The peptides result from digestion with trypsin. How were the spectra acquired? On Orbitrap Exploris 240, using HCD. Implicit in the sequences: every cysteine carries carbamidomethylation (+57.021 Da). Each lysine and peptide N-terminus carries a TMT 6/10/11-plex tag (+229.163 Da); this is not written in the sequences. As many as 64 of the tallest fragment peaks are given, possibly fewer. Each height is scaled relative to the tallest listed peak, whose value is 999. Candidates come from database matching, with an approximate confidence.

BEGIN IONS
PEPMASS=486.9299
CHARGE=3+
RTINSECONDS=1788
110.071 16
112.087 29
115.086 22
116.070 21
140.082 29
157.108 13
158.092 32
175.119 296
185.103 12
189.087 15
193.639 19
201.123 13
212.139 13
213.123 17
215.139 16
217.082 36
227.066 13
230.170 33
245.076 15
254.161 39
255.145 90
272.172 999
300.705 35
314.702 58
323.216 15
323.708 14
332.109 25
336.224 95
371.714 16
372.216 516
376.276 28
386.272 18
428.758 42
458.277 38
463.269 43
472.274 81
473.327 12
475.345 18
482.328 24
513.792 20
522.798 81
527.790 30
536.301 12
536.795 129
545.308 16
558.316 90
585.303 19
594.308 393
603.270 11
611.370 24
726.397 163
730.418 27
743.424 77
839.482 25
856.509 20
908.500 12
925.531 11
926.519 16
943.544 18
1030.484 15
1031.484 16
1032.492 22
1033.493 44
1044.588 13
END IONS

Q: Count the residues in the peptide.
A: Its length is 10 residues.

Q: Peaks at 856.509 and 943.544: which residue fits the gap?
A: The residue matching the gap of 87.035 is serine (S), residue mass 87.032.

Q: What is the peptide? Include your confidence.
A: RLEDISEDPR (99%)

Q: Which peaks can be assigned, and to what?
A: 112.087 immonium R-NH3; 157.108 y1-H2O; 158.092 y1-NH3; 175.119 y1; 189.087 int. SE-CO; 193.639 b1^2+; 201.123 int. IS; 217.082 int. SE; 227.066 int. ED-H2O; 230.170 cleaved tag; 245.076 int. ED; 254.161 y2-H2O; 255.145 y2-NH3; 272.172 y2; 314.702 b3^2+; 332.109 int. SED; 372.216 b4^2+; 386.272 b1; 428.758 b5^2+; 463.269 b6-H2O^2+; 472.274 b6^2+; 482.328 b2-NH3; 527.790 b7-H2O^2+; 536.795 b7^2+; 585.303 b8-H2O^2+; 594.308 b8^2+; 603.270 y5; 611.370 b3-NH3; 726.397 b4-NH3; 743.424 b4; 839.482 b5-NH3; 856.509 b5; 925.531 b6-H2O; 926.519 b6-NH3; 943.544 b6

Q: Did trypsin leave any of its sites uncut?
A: Total missed: 1 (after R1).

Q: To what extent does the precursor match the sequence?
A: The calculated m/z comes out at 486.9298, for an error of +0.1 ppm.